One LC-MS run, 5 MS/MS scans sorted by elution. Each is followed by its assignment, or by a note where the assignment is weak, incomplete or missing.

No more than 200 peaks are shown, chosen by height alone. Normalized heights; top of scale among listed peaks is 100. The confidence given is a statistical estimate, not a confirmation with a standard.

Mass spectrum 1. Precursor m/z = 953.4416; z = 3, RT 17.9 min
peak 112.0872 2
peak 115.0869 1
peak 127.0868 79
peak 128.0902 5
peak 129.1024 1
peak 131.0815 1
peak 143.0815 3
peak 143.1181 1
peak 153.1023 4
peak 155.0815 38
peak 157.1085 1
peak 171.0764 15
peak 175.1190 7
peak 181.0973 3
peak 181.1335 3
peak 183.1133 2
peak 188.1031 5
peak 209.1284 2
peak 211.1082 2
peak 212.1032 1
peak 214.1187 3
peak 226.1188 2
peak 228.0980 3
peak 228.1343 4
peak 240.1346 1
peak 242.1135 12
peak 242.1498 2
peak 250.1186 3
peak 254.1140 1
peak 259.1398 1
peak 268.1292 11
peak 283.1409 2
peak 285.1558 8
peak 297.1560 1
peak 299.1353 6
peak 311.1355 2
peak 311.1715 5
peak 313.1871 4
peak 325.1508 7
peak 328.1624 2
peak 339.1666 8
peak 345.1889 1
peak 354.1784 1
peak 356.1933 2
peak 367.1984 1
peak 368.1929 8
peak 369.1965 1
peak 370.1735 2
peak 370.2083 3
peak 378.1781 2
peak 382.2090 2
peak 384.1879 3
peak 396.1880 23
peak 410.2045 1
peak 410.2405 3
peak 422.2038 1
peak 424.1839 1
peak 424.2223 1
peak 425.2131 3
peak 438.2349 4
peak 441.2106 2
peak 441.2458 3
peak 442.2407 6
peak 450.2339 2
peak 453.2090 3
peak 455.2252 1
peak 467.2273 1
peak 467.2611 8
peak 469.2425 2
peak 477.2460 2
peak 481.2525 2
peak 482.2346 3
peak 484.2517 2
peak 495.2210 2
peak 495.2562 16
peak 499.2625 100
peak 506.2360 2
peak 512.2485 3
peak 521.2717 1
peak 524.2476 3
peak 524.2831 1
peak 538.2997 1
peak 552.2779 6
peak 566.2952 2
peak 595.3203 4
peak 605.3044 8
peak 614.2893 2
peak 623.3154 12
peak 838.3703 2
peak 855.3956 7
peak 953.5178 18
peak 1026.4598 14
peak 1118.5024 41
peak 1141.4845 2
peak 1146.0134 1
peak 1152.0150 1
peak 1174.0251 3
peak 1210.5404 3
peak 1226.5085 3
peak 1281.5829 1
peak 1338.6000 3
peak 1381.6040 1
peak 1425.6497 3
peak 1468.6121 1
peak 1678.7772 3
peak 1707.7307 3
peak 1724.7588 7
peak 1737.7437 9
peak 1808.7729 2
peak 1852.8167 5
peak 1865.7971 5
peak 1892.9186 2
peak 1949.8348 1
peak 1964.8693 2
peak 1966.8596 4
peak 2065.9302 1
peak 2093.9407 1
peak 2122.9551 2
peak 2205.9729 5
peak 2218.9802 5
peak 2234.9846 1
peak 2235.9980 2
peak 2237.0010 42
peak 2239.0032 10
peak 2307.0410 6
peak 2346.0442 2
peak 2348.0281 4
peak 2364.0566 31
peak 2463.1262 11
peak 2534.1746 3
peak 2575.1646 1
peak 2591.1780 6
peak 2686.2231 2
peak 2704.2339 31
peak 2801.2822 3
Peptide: GPP(ox)GAVGAP(ox)GVNGAP(ox)GEAGRDGNPGSDGPP(ox)GR (confidence 0.70)
Fragment annotation: 112.0872 imm. R-NH3; 127.0868 a2; 128.0902 a2 iso1; 143.0815 internal P(ox)G-CO; 155.0815 b2; 157.1085 y1-H2O; 171.0764 internal P(ox)G; 175.1190 y1; 183.1133 internal PP(ox)-CO; 211.1082 internal PP(ox); 212.1032 internal NP; 214.1187 internal VN; 228.1343 internal GAV; 240.1346 a3; 242.1135 internal P(ox)GA; 250.1186 b3-H2O; 268.1292 b3; 285.1558 internal GAVG; 297.1560 a4; 299.1353 y6-NH3++; 325.1508 b4; 328.1624 y3-NH3; 339.1666 internal PP(ox)GA; 345.1889 y3; 368.1929 a5; 369.1965 a5 iso1; 378.1781 b5-H2O; 384.1879 internal P(ox)GVN; 396.1880 b5; 425.2131 y4-NH3; 438.2349 internal PP(ox)GAV; 441.2106 internal P(ox)GVNG; 442.2407 y4; 467.2611 a6; 469.2425 internal P(ox)GAVGA; 477.2460 b6-H2O; 482.2346 y5-NH3; 495.2562 b6; 499.2625 y5; 512.2485 internal P(ox)GVNGA; 524.2831 a7; 552.2779 b7; 595.3203 a8; 605.3044 b8-H2O; 614.2893 y6; 623.3154 b8; 838.3703 y9-NH3; 855.3956 y9; 1026.4598 y11; 1118.5024 y24++; 1141.4845 y12; 1174.0251 y26-NH3++; 1425.6497 y15; 1707.7307 y18-NH3; 1724.7588 y18; 1852.8167 y20; 1949.8348 y21-NH3; 1966.8596 y21; 2065.9302 y22; 2122.9551 y23; 2218.9802 y24-NH3; 2307.0410 y25; 2346.0442 y26-H2O; 2364.0566 y26; 2463.1262 y27; 2534.1746 y28; 2591.1780 y29; 2686.2231 y30-H2O; 2704.2339 y30; 2801.2822 y31

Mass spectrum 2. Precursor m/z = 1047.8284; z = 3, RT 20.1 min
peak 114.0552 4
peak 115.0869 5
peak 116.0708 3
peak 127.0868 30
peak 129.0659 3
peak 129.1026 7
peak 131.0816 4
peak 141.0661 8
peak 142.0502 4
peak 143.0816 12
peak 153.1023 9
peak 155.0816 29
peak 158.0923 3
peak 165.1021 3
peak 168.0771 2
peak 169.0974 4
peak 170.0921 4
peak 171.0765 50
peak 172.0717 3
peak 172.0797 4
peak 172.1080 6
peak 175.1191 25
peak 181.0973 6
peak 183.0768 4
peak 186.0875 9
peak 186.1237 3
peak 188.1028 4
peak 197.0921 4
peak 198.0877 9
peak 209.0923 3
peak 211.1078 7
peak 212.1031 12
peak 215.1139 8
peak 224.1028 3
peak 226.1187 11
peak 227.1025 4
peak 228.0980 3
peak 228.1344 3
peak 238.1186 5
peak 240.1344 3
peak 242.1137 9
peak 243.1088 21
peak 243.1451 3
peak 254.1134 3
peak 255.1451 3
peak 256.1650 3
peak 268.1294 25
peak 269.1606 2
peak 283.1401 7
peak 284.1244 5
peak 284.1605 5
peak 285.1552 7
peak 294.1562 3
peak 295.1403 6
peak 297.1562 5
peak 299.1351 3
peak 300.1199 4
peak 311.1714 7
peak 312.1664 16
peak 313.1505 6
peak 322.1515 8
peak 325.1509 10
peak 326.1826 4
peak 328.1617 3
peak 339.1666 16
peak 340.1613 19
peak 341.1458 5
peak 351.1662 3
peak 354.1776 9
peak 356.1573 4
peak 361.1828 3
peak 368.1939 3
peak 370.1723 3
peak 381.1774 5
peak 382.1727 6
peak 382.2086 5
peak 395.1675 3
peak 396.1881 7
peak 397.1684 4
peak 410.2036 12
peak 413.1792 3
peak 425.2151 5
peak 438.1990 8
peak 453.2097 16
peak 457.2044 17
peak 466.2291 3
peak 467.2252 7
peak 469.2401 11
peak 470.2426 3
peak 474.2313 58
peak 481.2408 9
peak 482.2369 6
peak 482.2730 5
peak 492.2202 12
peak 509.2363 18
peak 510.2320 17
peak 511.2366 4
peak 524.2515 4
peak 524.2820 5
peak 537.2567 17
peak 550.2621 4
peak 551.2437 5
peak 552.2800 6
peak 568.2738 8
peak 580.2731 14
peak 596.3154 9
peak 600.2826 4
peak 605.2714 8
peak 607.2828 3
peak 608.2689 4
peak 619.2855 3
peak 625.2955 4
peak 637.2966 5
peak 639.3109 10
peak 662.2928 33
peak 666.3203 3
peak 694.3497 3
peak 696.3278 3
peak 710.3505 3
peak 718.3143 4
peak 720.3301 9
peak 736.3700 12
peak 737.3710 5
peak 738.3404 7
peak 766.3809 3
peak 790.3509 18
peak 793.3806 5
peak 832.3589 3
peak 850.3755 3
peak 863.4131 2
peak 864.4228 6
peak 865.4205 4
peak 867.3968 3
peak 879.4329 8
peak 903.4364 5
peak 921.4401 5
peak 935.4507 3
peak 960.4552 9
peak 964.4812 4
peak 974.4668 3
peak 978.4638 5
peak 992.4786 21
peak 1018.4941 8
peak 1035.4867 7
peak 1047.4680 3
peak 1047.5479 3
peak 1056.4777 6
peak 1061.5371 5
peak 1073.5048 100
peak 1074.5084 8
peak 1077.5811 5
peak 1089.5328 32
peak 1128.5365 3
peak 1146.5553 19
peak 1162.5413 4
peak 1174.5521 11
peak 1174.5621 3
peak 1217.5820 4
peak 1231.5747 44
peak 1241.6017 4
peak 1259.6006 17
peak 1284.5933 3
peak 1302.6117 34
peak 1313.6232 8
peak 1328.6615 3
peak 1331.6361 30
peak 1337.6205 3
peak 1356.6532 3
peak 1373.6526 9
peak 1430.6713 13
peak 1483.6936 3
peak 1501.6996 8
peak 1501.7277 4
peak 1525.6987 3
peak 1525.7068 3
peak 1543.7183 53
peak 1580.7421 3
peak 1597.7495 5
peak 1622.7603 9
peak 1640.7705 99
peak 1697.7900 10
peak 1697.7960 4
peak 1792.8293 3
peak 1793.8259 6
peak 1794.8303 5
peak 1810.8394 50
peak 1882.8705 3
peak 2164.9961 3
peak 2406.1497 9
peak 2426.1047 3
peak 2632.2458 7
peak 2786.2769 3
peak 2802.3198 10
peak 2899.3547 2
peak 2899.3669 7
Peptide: GGAGPP(ox)GPEGGKGPAGAP(ox)GPP(ox)GAAGTP(ox)GLQGMP(ox)GER (confidence 0.75)
Fragment annotation: 115.0869 internal AA-CO; 127.0868 internal GP-CO; 129.0659 internal GA; 143.0816 internal AA; 155.0816 internal GP; 158.0923 a3; 168.0771 b3-H2O; 169.0974 internal PA; 171.0765 internal P(ox)G; 172.0797 internal P(ox)G iso1; 175.1191 y1; 181.0973 y3++; 186.0875 b3; 186.1237 internal GK; 209.0923 internal PE-H2O; 211.1078 internal PP(ox); 215.1139 a4; 226.1187 internal AGP; 227.1025 internal PE; 242.1137 internal GAP(ox); 243.1088 b4; 243.1451 internal GGK; 268.1294 internal GPP(ox); 283.1401 internal GAGP; 284.1244 internal GPE; 284.1605 internal P(ox)GL; 297.1562 internal PAGA; 299.1351 internal GAP(ox)G; 300.1199 internal P(ox)GE; 312.1664 a5; 313.1505 internal AGAP(ox); 322.1515 b5-H2O; 325.1509 internal GPP(ox)G; 339.1666 internal AGPP(ox); 340.1613 b5; 341.1458 internal GPEG; 361.1828 y3; 370.1723 internal P(ox)GAAG; 381.1774 internal P(ox)GPP(ox); 410.2036 internal PAGAP(ox); 425.2151 a6; 438.1990 internal P(ox)GPP(ox)G; 453.2097 b6; 457.2044 y4-NH3; 467.2252 internal PAGAP(ox)G; 469.2401 internal PEGGK; 470.2426 internal PEGGK iso1; 474.2313 y4; 482.2369 a7; 492.2202 b7-H2O; 509.2363 b13-H2O++; 510.2320 b7; 511.2366 b7 iso1; 537.2567 y10++; 551.2437 internal PP(ox)GPEG; 600.2826 internal P(ox)GLQGM; 605.2714 y5; 607.2828 b8; 662.2928 y6; 666.3203 b17++; 718.3143 b9-H2O; 790.3509 y7; 832.3589 b11-H2O; 850.3755 b11; 903.4364 y8; 960.4552 y9; 978.4638 b12; 1035.4867 b13; 1056.4777 y10-NH3; 1073.5048 y10; 1074.5084 y10 iso1; 1146.5553 y25++; 1174.5521 y11; 1231.5747 y12; 1284.5933 y13-H2O; 1302.6117 y13; 1313.6232 b17-H2O; 1331.6361 b17; 1373.6526 y14; 1430.6713 y15; 1483.6936 b19-H2O; 1501.6996 b19; 1525.7068 y16-H2O; 1543.7183 y16; 1580.7421 b20-H2O; 1622.7603 y17-H2O; 1640.7705 y17; 1697.7900 y18; 1792.8293 y19-H2O; 1793.8259 y19-NH3; 1794.8303 y19-NH3 iso1; 1810.8394 y19; 2164.9961 b27-NH3; 2406.1497 y27; 2632.2458 y29; 2802.3198 y31; 2899.3669 y32

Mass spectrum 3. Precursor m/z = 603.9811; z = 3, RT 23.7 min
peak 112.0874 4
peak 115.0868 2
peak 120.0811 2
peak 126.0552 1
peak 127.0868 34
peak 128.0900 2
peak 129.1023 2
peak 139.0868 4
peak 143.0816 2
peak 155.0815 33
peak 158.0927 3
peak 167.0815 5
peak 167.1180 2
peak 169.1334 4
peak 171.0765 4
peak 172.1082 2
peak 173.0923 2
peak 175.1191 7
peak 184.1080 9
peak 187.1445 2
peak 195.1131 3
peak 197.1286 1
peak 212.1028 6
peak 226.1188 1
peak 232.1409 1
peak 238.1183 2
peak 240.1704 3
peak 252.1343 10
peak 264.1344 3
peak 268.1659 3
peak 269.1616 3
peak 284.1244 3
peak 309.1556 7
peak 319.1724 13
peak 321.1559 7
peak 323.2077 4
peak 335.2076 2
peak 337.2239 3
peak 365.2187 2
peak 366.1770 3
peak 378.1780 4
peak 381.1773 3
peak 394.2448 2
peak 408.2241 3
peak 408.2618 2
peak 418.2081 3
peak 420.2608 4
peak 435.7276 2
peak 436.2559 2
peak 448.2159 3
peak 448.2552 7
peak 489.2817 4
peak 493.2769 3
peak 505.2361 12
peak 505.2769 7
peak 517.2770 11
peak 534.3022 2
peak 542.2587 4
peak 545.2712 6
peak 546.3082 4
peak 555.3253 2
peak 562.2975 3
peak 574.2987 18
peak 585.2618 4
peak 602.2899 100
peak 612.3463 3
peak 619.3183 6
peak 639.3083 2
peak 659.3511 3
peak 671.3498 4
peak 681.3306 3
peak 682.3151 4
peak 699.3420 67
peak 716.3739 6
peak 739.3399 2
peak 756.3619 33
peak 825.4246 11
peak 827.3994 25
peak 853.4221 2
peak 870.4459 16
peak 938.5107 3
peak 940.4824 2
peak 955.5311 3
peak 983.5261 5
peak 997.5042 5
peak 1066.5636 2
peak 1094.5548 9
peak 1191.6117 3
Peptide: (cam)-GPPGPVGPPGLAGPPGESGR (confidence 0.70)
Fragment annotation: 112.0874 imm. R-NH3; 127.0868 internal PG-CO; 128.0900 internal PG-CO iso1; 155.0815 internal PG; 158.0927 y1-NH3; 167.1180 internal PP-CO; 169.1334 internal PV-CO; 175.1191 y1; 184.1080 a2; 195.1131 internal PP; 197.1286 internal PV; 212.1028 b2; 226.1188 internal AGP; 232.1409 y2; 252.1343 internal PPG; 268.1659 internal PGL; 284.1244 internal PGE; 309.1556 b3; 319.1724 y3; 365.2187 internal PPGL; 366.1770 b4; 381.1773 internal PPGE; 408.2241 internal PGPVG; 436.2559 internal PPGLA; 448.2159 y4; 448.2552 internal PPGPV; 493.2769 internal PPGLAG; 505.2361 y5; 505.2769 internal PPGPVG; 534.3022 a6; 562.2975 b6; 585.2618 y6-NH3; 602.2899 y6; 619.3183 b7; 681.3306 y7-H2O; 682.3151 y7-NH3; 699.3420 y7; 716.3739 b8; 739.3399 y8-NH3; 756.3619 y8; 827.3994 y9; 870.4459 b10; 940.4824 y10; 955.5311 a11; 983.5261 b11; 997.5042 y11; 1094.5548 y12; 1191.6117 y13

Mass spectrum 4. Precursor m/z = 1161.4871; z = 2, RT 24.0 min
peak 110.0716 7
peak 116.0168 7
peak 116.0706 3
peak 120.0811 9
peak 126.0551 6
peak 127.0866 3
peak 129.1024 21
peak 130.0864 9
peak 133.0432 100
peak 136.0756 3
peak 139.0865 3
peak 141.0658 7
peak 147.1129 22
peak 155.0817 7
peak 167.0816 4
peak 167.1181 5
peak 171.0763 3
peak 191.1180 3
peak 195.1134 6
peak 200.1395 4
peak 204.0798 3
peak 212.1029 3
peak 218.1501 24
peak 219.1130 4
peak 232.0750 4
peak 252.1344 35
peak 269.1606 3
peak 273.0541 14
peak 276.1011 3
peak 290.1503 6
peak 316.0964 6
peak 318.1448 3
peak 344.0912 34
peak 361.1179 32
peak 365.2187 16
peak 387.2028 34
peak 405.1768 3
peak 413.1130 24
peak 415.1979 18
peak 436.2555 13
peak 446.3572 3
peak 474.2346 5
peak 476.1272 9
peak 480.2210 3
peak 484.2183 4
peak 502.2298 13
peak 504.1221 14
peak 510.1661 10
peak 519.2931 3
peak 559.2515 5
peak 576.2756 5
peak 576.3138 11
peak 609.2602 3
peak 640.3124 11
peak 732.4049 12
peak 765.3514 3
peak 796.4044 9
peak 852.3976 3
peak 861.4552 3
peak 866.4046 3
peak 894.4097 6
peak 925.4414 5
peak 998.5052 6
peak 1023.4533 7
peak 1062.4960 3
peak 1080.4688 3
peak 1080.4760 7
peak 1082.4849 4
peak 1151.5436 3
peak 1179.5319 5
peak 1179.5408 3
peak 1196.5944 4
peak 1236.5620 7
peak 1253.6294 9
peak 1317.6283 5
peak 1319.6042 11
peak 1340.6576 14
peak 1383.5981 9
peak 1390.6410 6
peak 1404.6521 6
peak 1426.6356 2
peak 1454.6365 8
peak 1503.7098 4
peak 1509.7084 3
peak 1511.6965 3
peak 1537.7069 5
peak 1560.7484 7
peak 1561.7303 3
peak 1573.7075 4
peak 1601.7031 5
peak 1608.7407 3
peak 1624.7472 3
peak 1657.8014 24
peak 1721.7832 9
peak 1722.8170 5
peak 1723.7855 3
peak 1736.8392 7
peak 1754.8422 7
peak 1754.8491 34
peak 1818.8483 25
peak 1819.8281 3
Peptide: C(pyrocam)EAC(cam)PPGYSGPTHEGVGM(ox)AFAK (confidence 0.75)
Fragment annotation: 110.0716 imm. H; 116.0168 a1; 120.0811 imm. F; 129.1024 y1-H2O; 130.0864 y1-NH3; 133.0432 imm. C(cam); 136.0756 imm. Y; 147.1129 y1; 200.1395 y2-H2O; 218.1501 y2; 252.1344 internal PPG; 273.0541 b2; 276.1011 internal GM(ox)A; 290.1503 internal AFA; 316.0964 a3; 318.1448 internal PGY; 344.0912 b3; 361.1179 internal EAC(cam); 365.2187 y3; 405.1768 internal PGYS; 415.1979 internal PPGY; 436.2555 y4; 476.1272 a4; 502.2298 internal PPGYS; 504.1221 b4; 519.2931 y5-CH4SO; 559.2515 internal PPGYSG; 576.3138 y6-CH4SO; 640.3124 y6; 732.4049 y8-CH4SO; 796.4044 y8; 852.3976 y17-H2O++; 925.4414 y9; 998.5052 y10-CH4SO; 1062.4960 y10; 1253.6294 y13-CH4SO; 1317.6283 y13; 1340.6576 y14-CH4SO; 1404.6521 y14; 1560.7484 y16-CH4SO; 1624.7472 y16; 1657.8014 y17-CH4SO; 1721.7832 y17; 1754.8491 y18-CH4SO; 1818.8483 y18

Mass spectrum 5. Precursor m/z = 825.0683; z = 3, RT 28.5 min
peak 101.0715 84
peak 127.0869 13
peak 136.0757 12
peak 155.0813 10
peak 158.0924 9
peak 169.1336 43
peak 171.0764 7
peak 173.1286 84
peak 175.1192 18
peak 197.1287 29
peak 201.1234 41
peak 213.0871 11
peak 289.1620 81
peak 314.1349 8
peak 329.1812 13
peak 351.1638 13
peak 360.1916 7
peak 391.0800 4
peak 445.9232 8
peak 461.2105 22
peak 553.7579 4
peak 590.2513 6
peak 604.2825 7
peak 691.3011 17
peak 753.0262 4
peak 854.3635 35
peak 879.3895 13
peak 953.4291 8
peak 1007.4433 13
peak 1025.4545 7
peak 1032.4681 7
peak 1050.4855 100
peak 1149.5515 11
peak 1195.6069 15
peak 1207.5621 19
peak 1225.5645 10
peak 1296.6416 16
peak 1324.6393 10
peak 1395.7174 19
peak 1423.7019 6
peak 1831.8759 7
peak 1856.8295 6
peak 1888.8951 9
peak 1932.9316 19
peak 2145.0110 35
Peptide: not identified

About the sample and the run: The sample originates from Equus caballus. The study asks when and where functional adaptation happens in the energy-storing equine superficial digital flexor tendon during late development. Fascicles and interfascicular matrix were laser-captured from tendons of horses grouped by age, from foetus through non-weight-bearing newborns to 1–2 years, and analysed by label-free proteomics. Sample conditions: material: superficial digital flexor tendon fascicles; time: 1-2 years. The digestion used trypsin. Run on Q Exactive.